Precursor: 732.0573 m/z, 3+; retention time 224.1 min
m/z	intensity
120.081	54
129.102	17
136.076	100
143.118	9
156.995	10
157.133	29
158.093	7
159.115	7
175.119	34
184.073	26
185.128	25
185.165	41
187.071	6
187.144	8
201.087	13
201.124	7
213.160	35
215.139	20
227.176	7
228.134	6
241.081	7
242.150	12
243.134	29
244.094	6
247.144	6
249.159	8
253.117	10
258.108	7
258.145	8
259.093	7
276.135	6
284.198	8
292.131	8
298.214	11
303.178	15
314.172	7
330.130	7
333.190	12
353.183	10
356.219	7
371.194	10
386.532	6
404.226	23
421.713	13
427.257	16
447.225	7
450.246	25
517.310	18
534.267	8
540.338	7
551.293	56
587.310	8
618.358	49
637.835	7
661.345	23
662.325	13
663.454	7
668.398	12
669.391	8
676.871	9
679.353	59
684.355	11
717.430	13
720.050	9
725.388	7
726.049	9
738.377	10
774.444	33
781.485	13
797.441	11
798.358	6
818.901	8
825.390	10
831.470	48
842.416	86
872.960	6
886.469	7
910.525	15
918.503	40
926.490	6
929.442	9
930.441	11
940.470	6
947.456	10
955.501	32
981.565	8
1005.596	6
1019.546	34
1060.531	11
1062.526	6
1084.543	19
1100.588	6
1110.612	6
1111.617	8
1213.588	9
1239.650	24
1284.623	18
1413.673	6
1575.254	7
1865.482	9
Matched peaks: 120.081 -> F immonium; 136.076 -> Y immonium; 157.133 -> a2; 158.093 -> y1-NH3; 175.119 -> y1; 185.128 -> b2; 201.087 -> int. EA; 215.139 -> int. LE-CO; 227.176 -> int. LL; 241.081 -> int. EE-H2O; 242.150 -> int. LQ; 243.134 -> int. LE; 259.093 -> int. EE; 276.135 -> int. FQ; 292.131 -> int. YQ; 298.214 -> b3; 303.178 -> y2; 314.172 -> int. LEA; 330.130 -> int. EAE; 353.183 -> int. ELQ-H2O; 356.219 -> int. LLE; 371.194 -> int. ELQ; 421.713 -> y6 2+; 427.257 -> b4; 450.246 -> y3; 534.267 -> y4-NH3; 540.338 -> b5; 551.293 -> y4; 661.345 -> y5-H2O; 662.325 -> y5-NH3; 668.398 -> b6; 679.353 -> y5; 726.049 -> parent-H2O 3+; 781.485 -> b7; 818.901 -> y13-H2O 2+; 825.390 -> y6-NH3; 842.416 -> y6; 910.525 -> b8; 955.501 -> y7; 981.565 -> b9; 1084.543 -> y8; 1110.612 -> b10; 1111.617 -> b10 M+1; 1213.588 -> y9; 1239.650 -> b11; 1284.623 -> y10; 1413.673 -> y11
ID: ALLELQLEAEELYQTFQR (near certain, 99%)
Modifications: none | Molecular formula: C99H156N24O32 | Error: +8.3 ppm | Share of listed intensity explained: 57% | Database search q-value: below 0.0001 | Neutral mass: 2193.150 Da

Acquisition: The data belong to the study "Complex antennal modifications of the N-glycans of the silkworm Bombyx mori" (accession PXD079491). Derived from Bombyx mori. The study characterises the N-glycome and N-glycoproteome of the silkworm Bombyx mori larvae and pupae, including virus-susceptible and virus-resistant strains, and finds glucuronylated and phosphorylcholine-modified glycans. The deposited run is a HILIC-enriched tryptic glycopeptide sample used to identify which proteins carry these glycans. Sample conditions: extract: HILIC glycopeptide enrichment, trypsin in-solution digest. enzyme=trypsin. Tandem mass spectra were obtained on Q Exactive HF by means of HCD fragmentation.